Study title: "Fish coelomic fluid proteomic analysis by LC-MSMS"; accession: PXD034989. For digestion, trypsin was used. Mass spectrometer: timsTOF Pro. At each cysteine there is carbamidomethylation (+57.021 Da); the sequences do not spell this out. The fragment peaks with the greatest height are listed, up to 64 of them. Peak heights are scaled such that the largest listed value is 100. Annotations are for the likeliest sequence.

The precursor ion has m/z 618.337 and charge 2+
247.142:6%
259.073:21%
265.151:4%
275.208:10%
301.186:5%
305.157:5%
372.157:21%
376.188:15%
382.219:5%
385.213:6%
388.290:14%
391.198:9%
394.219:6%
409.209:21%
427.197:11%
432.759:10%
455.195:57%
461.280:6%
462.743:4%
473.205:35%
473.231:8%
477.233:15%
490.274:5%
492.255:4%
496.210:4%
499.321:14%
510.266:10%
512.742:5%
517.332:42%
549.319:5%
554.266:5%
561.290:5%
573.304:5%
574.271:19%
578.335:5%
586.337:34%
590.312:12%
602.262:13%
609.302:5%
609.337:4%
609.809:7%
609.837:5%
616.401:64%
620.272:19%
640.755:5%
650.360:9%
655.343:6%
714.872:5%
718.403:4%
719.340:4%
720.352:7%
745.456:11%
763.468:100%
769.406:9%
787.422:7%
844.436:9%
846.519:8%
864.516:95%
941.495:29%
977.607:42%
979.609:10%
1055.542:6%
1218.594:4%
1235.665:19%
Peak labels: y(2) +KK (275.208); y(3) +I (388.290); y(4) +E (517.332); y(5) +V (616.401); y(6) +F (763.468); y(7) +T (864.516); y(7)(2+) (432.759); y(8) +L (977.607); b(2) +[Gln->pyro-Glu]-QM[Oxidation] (259.073); b(3) +L (372.157); b(4) +T (473.205); b(5) +F (620.272); b(6) +V (719.340); y(4)-H2O (499.321); y(6)-H2O (745.456); b(4)-CH4SO (409.209); b(4)-H2O (455.195); b(5)-H2O (602.262); b(6)-CH4SO (655.343); p-CH4SO(2+) (586.337); p-H2O(2+) (609.337); p (1235.665); FV internal (247.142); TFVE internal (477.233); p-H2O(2+) isotope (609.837)
Putative peptide: [Gln->pyro-Glu]-QM[Oxidation]LTFVEIKK - 0.99
Modifications: cyclisation to pyroglutamate on the N-terminus and oxidation on M2 | Molecular formula: C57H94N12O16S | Calculated monoisotopic mass: 1234.6631 Da | Bonds covered: 7 of 9